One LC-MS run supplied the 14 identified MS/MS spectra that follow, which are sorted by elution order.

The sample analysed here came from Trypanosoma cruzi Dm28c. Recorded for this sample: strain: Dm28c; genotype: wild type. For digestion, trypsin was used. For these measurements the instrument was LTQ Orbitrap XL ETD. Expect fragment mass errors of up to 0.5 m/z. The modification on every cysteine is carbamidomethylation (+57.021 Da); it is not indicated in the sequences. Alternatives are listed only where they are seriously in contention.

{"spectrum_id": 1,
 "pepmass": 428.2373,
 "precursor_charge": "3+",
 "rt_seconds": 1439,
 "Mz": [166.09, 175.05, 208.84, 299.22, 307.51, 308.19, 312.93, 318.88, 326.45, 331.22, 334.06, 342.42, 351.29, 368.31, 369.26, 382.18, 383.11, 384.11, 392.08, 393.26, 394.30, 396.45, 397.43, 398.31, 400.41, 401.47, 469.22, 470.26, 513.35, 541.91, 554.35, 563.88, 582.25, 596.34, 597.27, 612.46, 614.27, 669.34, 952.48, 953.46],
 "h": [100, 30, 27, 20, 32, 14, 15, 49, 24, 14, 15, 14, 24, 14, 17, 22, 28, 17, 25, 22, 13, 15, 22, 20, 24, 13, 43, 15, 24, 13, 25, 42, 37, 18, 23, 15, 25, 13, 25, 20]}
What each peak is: y1 (175.05), y2 (331.22), y2++ (166.09), y5 (614.27), y5++ (307.51), y6++ (351.29), y9++ (513.35), y10++ (563.88), b4 (469.22), b5 (582.25), b6 (669.34), b9 (952.48), y5-NH3 (597.27), b4 iso1 (470.26)
Possible identities:
#1 RTPNLSPADRR (confidence 99%)
Modifications: none | Theoretical neutral mass: 1281.6902 Da | Matched intensity: 46% | Backbone bonds with an ion: 7 of 10 | From protein: Putative 2-aminoethylphosphonate:pyruvateaminotransferase-likeprotein,putative (TCDM_03985, V5BMH1) | Taxon: Trypanosoma cruzi

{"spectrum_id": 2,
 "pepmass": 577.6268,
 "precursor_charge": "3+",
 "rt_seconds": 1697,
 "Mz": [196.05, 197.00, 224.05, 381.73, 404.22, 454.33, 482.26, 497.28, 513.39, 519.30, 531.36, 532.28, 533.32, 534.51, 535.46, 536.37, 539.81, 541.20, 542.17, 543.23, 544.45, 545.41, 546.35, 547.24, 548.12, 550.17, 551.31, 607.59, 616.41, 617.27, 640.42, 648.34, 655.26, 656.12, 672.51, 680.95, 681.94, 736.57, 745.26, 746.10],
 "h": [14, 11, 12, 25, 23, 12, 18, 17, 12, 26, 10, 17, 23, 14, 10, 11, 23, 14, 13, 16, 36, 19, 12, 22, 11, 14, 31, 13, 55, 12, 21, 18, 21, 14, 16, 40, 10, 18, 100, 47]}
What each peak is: y3 (404.22), y4 (519.30), y5 (648.34), y10++ (616.41), y11++ (680.95), y12++ (745.26), b2-H2O (224.05)
Possible identities:
#1 QLEELRAENEDKTR (confidence 99%)
Modifications: none | Theoretical neutral mass: 1729.8595 Da | Matched intensity: 32% | Backbone bonds with an ion: 6 of 13

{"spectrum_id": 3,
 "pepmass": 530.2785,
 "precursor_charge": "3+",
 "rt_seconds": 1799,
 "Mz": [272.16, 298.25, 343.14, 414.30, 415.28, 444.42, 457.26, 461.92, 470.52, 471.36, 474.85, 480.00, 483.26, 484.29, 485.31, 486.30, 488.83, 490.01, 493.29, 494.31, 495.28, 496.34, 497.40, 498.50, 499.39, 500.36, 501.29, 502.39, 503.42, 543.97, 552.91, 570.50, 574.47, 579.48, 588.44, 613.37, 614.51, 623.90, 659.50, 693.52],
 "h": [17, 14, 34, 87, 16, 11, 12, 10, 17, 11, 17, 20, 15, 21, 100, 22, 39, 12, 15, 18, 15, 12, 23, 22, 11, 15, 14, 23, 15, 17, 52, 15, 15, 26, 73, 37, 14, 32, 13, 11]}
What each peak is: y2 (272.16), y3 (343.14), y4 (414.30), y5 (485.31), y6 (613.37), b5 (502.39), b11++ (488.83), b12++ (552.91), b13++ (588.44), b14++ (623.90), b15++ (659.50), b5-H2O (484.29), b10-H2O++ (444.42), y4 iso1 (415.28), y5 iso1 (486.30), y6 iso1 (614.51)
Possible identities:
#1 GPLPHGATSSAQAAAPR (confidence 90%)
Modifications: none | Theoretical neutral mass: 1587.8118 Da | Matched intensity: 61% | Backbone bonds with an ion: 6 of 16 | From protein: Ubiquitin-like protein (TCDM_06868, V5AVM2) | Taxon: Trypanosoma cruzi

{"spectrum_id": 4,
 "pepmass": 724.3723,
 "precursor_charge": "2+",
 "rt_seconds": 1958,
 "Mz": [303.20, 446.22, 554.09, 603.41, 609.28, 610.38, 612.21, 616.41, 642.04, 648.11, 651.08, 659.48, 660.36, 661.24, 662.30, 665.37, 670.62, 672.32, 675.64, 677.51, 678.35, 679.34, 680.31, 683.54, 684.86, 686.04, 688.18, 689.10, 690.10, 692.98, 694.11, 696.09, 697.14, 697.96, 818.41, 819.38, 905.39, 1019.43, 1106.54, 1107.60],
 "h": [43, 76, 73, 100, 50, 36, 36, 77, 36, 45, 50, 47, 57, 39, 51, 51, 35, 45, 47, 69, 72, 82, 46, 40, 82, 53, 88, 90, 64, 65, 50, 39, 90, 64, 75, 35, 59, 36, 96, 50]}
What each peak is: y2 (303.20), y5 (616.41), y7 (818.41), y8 (905.39), y9 (1019.43), y10 (1106.54), y11++ (603.41), y7 iso1 (819.38), y10 iso1 (1107.60)
Possible identities:
#1 ELVSNSSDALEKR (confidence 99%)
Modifications: none | Theoretical neutral mass: 1446.7314 Da | Matched intensity: 24% | Backbone bonds with an ion: 7 of 12 | From protein: Heat shock protein (TCDM_01572, V5DQB4) | Taxon: Trypanosoma cruzi

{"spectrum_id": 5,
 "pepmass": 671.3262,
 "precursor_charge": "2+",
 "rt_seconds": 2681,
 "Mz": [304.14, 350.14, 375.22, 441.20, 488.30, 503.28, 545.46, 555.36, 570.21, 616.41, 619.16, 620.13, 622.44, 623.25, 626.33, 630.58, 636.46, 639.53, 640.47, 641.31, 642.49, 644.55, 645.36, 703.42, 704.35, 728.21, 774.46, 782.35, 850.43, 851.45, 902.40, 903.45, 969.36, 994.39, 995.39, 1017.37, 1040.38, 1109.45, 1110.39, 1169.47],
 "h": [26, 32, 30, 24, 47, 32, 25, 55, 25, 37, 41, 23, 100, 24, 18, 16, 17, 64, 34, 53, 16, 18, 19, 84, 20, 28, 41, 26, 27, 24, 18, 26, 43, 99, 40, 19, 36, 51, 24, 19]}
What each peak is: y4 (503.28), y6 (703.42), y7 (850.43), b6 (639.53), y10-H2O++ (545.46), b6 iso1 (640.47), y6 iso1 (704.35)
Possible identities:
#1 SFGSLM[Oxidation]TVDNVR (confidence 90%)
Modifications: oxidation on M6 | Theoretical neutral mass: 1340.6395 Da | Matched intensity: 20% | Backbone bonds with an ion: 3 of 11 | From protein: Thiolase protein-like protein (TCDM_04889, V5BK66) | Taxon: Trypanosoma cruzi

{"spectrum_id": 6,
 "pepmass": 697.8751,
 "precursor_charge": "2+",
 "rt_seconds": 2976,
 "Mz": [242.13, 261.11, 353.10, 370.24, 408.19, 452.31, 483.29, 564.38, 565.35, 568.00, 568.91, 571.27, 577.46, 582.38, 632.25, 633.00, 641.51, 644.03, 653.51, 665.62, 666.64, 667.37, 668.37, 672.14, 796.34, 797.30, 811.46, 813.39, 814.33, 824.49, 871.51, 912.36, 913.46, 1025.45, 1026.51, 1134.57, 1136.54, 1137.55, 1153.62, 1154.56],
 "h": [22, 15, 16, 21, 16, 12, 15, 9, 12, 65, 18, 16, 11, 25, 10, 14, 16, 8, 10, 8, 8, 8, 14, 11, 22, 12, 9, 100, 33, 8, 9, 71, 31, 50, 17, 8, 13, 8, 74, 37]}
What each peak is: y3 (261.11), y4 (408.19), y5 (571.27), y7 (813.39), y8 (912.36), y9 (1025.45), y10 (1153.62), y10++ (577.46), y11++ (641.51), b2 (242.13), b3 (370.24), b4 (483.29), b5 (582.38), b7 (824.49), b9 (1134.57), y6-NH3 (668.37), y7-NH3 (796.34), y10-NH3 (1136.54), b3-NH3 (353.10), b5-H2O (564.38), b5-NH3 (565.35), y7-NH3 iso1 (797.30), y7 iso1 (814.33), y8 iso1 (913.46), y9 iso1 (1026.51), y10-NH3 iso1 (1137.55), y10 iso1 (1154.56)
Possible identities:
#1 IQQLVQNYFGGK (confidence 99%)
Modifications: none | Theoretical neutral mass: 1393.7354 Da | Matched intensity: 78% | Backbone bonds with an ion: 8 of 11 | From protein: Glucose-regulated protein 78 (TCDM_01248, V5BZ53) | Taxon: Trypanosoma cruzi

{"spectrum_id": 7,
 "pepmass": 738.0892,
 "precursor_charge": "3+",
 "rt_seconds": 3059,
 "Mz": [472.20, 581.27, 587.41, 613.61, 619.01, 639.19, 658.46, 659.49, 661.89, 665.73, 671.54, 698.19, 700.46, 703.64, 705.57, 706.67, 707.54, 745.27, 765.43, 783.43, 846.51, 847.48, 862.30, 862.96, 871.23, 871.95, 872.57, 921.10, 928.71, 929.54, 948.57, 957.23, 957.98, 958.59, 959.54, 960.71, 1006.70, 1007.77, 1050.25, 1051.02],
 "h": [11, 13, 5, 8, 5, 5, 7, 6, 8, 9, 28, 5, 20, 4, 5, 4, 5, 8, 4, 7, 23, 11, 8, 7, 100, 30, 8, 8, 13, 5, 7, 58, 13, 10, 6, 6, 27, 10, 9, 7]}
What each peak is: y5 (587.41), y6 (658.46), y7 (745.27), y8 (846.51), y16++ (871.23), y16+++ (581.27), y17++ (928.71), y18++ (957.23), y19++ (1006.70), y19+++ (671.54), y20++ (1050.25), y20+++ (700.46), b5 (472.20), b8 (783.43), b8-H2O (765.43), y8 iso1 (847.48)
Possible identities:
#1 LSVGDPTLDKNLLTSAAQIKK (confidence 99%)
Modifications: none | Theoretical neutral mass: 2211.2474 Da | Matched intensity: 65% | Backbone bonds with an ion: 10 of 20

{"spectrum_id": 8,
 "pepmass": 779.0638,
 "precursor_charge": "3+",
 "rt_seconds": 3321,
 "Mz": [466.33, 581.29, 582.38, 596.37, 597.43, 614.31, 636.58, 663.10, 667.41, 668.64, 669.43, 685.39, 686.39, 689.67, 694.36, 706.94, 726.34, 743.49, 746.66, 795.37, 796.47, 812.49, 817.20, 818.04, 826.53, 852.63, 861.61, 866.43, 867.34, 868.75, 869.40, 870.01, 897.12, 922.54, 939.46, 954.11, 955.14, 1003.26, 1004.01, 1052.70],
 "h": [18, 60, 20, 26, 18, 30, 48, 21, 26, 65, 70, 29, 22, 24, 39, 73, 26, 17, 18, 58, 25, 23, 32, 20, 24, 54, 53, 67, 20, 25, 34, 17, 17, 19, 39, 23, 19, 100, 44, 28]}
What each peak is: y3 (466.33), y4 (581.29), y5 (694.36), y6 (795.37), y7 (866.43), y16++ (861.61), b6 (614.31), b7 (685.39), b6-H2O (596.37), b7-H2O (667.41), b10-H2O (922.54), b15-H2O++ (726.34), b17-H2O++ (812.49), y4 iso1 (582.38), y6 iso1 (796.47), y7 iso1 (867.34)
Possible identities:
#1 VSVNTIAPASEDVSVATIDYQR (confidence 90%)
Modifications: none | Theoretical neutral mass: 2334.1703 Da | Matched intensity: 39% | Backbone bonds with an ion: 7 of 21 | From protein: Uncharacterized protein (TCDM_02804, V5BKV3) | Taxon: Trypanosoma cruzi

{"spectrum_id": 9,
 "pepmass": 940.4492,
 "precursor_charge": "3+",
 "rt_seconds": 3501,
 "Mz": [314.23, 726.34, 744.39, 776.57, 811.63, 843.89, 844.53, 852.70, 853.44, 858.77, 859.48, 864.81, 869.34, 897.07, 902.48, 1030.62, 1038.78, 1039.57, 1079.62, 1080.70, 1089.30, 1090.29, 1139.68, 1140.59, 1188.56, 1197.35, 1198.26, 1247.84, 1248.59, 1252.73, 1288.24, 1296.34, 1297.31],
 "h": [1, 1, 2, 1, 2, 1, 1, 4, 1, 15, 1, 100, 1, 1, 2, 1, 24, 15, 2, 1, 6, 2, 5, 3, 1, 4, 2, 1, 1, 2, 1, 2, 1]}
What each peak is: y18++ (1038.78), y19++ (1089.30), y20++ (1139.68), y21++ (1197.35), y23++ (1296.34), y23+++ (864.81), y23-H2O+++ or y23-NH3+++ (858.77)
Possible identities:
#1 DLPTDTTPDLENDELAPLHNSLENR (confidence 90%)
Modifications: none | Theoretical neutral mass: 2818.3257 Da | Matched intensity: 74% | Backbone bonds with an ion: 5 of 24 | From protein: Alpha-1,3/1,6-mannosyltransferase ALG2 (C4B63_7g71, A0A2V2VYF2) | Taxon: Trypanosoma cruzi

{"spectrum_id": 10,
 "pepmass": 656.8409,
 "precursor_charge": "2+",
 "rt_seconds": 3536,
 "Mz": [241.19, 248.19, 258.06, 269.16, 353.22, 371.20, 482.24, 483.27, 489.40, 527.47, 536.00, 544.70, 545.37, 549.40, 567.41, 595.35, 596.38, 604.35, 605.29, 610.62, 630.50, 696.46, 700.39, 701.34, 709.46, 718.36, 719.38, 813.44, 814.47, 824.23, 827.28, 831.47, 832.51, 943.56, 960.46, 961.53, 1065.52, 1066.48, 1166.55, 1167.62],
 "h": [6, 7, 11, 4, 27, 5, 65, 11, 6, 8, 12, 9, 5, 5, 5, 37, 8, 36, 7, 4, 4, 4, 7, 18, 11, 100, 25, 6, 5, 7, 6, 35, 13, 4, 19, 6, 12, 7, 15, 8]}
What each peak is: y2 (248.19), y4 (489.40), y5 (604.35), y6 (718.36), y7 (831.47), y8 (960.46), y9++ (544.70), b3 (353.22), b4 (482.24), b5 (595.35), b6 (709.46), b9 (1065.52), b10 (1166.55), y6-H2O (700.39), y6-NH3 (701.34), y7-H2O (813.44), y8-NH3 (943.56), y9-H2O++ (536.00), a5 (567.41), b4 iso1 (483.27), b5 iso1 (596.38), y5 iso1 (605.29), y6 iso1 (719.38), y7 iso1 (832.51), y8 iso1 (961.53), b9 iso1 (1066.48), b10 iso1 (1167.62)
Possible identities:
#1 [Gln->pyro-Glu]-QLQELNDQLTK (confidence 99%)
Modifications: cyclisation to pyroglutamate on the N-terminus | Theoretical neutral mass: 1311.6670 Da | Matched intensity: 87% | Backbone bonds with an ion: 8 of 10 | From protein: C2 domain-containing protein (TCDM_11424, V5B4V3) | Taxon: Trypanosoma cruzi

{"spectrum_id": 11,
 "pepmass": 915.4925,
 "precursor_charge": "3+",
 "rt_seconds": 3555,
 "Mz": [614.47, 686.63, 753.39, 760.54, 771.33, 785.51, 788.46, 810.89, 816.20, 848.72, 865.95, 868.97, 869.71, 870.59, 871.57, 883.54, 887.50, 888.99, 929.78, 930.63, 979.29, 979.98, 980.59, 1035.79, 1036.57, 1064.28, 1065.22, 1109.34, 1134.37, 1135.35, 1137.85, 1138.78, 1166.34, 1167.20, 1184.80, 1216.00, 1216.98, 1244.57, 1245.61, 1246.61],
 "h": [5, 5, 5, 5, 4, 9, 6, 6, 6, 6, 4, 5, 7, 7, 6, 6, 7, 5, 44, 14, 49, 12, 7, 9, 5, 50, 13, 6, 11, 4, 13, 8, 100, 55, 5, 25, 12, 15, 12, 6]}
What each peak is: y13 (1244.57), y18++ (929.78), y19++ (979.29), y21++ (1064.28), y22++ (1137.85), y23++ (1166.34), y24++ (1216.00), b8 (788.46), b9 (887.50), y8-H2O (785.51), b8-NH3 (771.33), y20++ or b20++ (1035.79), y13 iso1 (1245.61)
Possible identities:
#1 SNLVGM[Oxidation]GIVPLQFKPGESAQSLGLTGK (confidence 90%)
Modifications: oxidation on M6 | Theoretical neutral mass: 2743.4579 Da | Matched intensity: 59% | Backbone bonds with an ion: 7 of 26 | From protein: Aconitate hydratase (TCDM_02343, V5B6G9) | Taxon: Trypanosoma cruzi

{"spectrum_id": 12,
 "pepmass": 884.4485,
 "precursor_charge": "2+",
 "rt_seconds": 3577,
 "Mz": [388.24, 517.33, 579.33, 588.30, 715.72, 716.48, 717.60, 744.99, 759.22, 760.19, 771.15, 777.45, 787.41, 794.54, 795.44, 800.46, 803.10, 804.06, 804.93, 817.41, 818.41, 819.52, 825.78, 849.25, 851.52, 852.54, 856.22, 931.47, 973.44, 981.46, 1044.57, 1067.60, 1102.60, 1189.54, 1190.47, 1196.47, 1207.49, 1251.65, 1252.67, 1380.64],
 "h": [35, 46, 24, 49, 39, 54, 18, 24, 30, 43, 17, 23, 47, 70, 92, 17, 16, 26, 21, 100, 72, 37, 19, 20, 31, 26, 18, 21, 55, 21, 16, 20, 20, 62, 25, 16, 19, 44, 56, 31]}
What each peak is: y3 (388.24), y4 (517.33), y5 (588.30), y6 (716.48), y7 (787.41), y9 (973.44), y10 (1102.60), y11 (1189.54), y13++ (715.72), b5 (579.33), b7 (795.44), b9 (981.46), b12 (1251.65), b13 (1380.64), b7-H2O (777.45), y6 iso1 (717.60), y11 iso1 (1190.47)
Possible identities:
#1 [Gln->pyro-Glu]-QLILQSEGEAQAEVNR (confidence 99%)
Modifications: cyclisation to pyroglutamate on the N-terminus | Theoretical neutral mass: 1766.8799 Da | Matched intensity: 48% | Backbone bonds with an ion: 9 of 15 | From protein: SPFH domain protein (TCDM_08667, V5BBU5) | Taxon: Trypanosoma cruzi

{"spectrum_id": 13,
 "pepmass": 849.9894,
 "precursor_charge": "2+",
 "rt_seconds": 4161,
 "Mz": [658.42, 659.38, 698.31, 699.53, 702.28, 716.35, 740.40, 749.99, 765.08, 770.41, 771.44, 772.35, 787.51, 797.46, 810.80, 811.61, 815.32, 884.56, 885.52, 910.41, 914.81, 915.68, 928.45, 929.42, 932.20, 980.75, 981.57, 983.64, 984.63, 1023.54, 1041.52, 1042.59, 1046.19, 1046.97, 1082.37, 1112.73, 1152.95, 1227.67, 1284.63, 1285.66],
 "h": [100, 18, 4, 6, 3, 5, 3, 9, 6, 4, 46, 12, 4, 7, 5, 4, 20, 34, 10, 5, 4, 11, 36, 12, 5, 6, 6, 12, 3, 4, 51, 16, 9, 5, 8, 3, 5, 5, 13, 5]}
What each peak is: y6 (658.42), y7 (771.44), y8 (884.56), y9 (983.64), y10 (1112.73), y11 (1227.67), y12 (1284.63), y13++ (699.53), y14++ (765.08), b7 (716.35), b8 (815.32), b9 (928.45), b10 (1041.52), b7-H2O (698.31), b8-H2O (797.46), b9-H2O (910.41), b10-H2O (1023.54), y6 iso1 (659.38), y7 iso1 (772.35), y8 iso1 (885.52), b9 iso1 (929.42), y9 iso1 (984.63), b10 iso1 (1042.59), y12 iso1 (1285.66)
Possible identities:
#1 AVMIGDEVLLPSLITK (confidence 99%)
Modifications: none | Theoretical neutral mass: 1697.9637 Da | Matched intensity: 83% | Backbone bonds with an ion: 9 of 15 | From protein: Kinesin (TCDM_07969, V5B8X9) | Taxon: Trypanosoma cruzi

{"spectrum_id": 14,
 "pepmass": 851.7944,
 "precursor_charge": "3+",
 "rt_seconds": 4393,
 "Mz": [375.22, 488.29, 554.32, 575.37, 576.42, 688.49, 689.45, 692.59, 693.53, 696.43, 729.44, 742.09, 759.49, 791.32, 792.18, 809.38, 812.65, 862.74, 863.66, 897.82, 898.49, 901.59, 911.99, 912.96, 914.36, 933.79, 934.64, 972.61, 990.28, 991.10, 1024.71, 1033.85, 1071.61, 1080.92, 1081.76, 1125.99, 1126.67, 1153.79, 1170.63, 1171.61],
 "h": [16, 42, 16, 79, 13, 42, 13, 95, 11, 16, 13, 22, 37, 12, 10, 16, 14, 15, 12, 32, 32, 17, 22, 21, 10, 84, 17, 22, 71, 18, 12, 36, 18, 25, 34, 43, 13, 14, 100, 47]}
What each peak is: y3 (375.22), y4 (488.29), y5 (575.37), y6 (688.49), y7 (759.49), y9 (901.59), y15++ (692.59), y16++ (742.09), b7 (729.44), b10 (1071.61), b11 (1170.63), b18++ (862.74), b19++ (897.82), b20++ (933.79), b21++ (990.28), b22++ (1033.85), b24++ (1125.99), b22-H2O++ (1024.71), y17++ or b16++ (791.32), y10 or b9 (972.61), y5 iso1 (576.42), y6 iso1 (689.45), b11 iso1 (1171.61)
Possible identities:
#1 ALQFGLVNEVVPEGGAAAAALSLAER (confidence 90%)
Modifications: none | Theoretical neutral mass: 2552.3599 Da | Matched intensity: 75% | Backbone bonds with an ion: 11 of 25 | From protein: Enoyl-CoA hydratase/isomerase family protein (TCDM_03690, V5BNA5) | Taxon: Trypanosoma cruzi